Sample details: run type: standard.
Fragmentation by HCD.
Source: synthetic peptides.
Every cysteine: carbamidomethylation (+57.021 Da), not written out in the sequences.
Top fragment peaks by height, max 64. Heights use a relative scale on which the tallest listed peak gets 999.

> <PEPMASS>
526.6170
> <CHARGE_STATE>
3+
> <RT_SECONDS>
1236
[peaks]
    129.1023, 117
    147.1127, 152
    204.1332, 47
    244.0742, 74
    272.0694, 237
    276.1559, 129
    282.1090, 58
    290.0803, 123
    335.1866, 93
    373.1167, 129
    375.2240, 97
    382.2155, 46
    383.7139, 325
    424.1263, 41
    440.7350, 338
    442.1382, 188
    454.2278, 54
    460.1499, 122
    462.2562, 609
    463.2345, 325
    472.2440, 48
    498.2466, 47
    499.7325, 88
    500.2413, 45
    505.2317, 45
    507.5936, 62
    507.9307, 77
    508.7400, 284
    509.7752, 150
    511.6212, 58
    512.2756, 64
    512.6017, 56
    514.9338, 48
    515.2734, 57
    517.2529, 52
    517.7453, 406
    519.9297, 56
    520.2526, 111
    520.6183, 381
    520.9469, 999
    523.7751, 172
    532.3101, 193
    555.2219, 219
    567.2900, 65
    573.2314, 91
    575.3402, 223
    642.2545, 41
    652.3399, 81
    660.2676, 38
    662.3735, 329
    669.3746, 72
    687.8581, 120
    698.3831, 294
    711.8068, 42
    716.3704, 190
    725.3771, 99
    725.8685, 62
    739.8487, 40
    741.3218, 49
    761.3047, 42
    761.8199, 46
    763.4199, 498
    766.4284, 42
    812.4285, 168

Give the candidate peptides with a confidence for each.
LRDVVDNPHSGLAGK
Chance of being right: 0.99
Runners-up: none

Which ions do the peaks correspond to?
- 129.1023: y1-H2O+
- 147.1127: y1+
- 204.1332: y2+
- 335.1866: y7++
- 383.7139: y8++
- 440.7350: y9++
- 498.2466: y10++
- 515.2734: y6-NH3+
- 520.6183: parent-H2O+++
- 520.9469: parent-NH3+++
- 523.7751: b9++
- 532.3101: y6+
- 567.2900: b10++
- 652.3399: b12++
- 669.3746: y7+
- 687.8581: b13++
- 698.3831: b6+
- 716.3704: b14++
- 766.4284: y8+
- 812.4285: b7+

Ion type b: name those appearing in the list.
b6, b7, b9, b10, b12, b13 and b14.

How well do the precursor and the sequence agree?
Calc. m/z 526.6180, error -1.9 ppm.

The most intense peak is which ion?
Ion parent-NH3+++ is the peak at m/z 520.9469: the whole peptide after loss of ammonia.

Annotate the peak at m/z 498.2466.
mz=498.2466; ion=y10++; description=the last 10 residues (DNPHSGLAGK), charge 2+